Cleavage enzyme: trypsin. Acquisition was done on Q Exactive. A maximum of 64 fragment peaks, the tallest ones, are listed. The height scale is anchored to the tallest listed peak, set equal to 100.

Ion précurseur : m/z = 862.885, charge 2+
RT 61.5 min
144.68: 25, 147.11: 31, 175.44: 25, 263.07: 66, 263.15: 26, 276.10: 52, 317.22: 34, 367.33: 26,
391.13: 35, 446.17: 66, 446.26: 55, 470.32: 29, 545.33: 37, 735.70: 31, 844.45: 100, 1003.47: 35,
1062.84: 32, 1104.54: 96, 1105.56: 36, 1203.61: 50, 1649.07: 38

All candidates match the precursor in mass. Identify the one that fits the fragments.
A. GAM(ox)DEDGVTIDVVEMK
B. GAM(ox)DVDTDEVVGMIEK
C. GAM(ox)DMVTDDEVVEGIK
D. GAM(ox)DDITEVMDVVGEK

Result: C, GAM(ox)DMVTDDEVVEGIK.

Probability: 0.99
Matched peaks:
147.11 → y(1)
263.07 → internal M(ox)D
276.10 → b(3)
317.22 → y(3)
391.13 → b(4)
446.26 → y(4)
545.33 → y(5)
1104.54 → y(10)
1203.61 → y(11)